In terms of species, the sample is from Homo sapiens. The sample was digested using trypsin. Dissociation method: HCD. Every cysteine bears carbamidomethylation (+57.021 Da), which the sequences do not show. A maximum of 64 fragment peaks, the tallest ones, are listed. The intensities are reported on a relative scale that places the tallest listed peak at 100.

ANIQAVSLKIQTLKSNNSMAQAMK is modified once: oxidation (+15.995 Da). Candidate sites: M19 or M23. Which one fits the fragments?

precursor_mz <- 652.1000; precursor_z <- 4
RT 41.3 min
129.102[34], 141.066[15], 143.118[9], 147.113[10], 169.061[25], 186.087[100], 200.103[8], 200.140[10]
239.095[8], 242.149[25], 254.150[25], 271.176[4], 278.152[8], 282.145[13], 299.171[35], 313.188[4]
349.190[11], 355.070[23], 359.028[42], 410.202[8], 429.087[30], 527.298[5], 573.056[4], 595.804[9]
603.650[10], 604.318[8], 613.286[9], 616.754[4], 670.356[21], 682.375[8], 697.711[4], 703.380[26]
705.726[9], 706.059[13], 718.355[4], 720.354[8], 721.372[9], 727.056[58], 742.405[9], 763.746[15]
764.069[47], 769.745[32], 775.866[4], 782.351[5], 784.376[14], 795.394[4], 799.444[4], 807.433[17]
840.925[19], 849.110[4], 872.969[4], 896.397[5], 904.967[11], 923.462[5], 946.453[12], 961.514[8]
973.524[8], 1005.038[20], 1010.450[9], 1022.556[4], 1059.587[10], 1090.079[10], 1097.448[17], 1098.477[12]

A fit to y2 at 278.152 and y3 at 349.190 is obtained with M19 and not with M23. The modification lies on M19, hence ANIQAVSLKIQTLKSNNSM[+15.9949]AQAMK.

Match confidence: 98%
Peak identities: y1 at 147.113 | y2 at 278.152 | y3 at 349.190 | y7 at 782.351 | y8 at 896.397 | y9 at 1010.450 | y11^2+ at 613.286 | y13^2+ at 720.354 | y14^2+ at 784.376 | y15^2+ at 840.925 | y16^2+ at 904.967 | y16^3+ at 603.650 | y17^2+ at 961.514 | y18^2+ at 1005.038 | y18^3+ at 670.356 | y19^3+ at 703.380 | y20^2+ at 1090.079 | y20^3+ at 727.056 | y21^3+ at 769.745 | y22^3+ at 807.433 | b2 at 186.087 | b3 at 299.171 | y1-H2O at 129.102 | y7-CH4SO at 718.355 | y14-NH3^2+ at 775.866 | y16-CH4SO^2+ at 872.969 | b2-NH3 at 169.061 | b3-NH3 at 282.145 | b4-NH3 at 410.202 | a3 at 271.176 | internal-QA at 200.103 | internal-IQ at 242.149 | internal-IQA at 313.188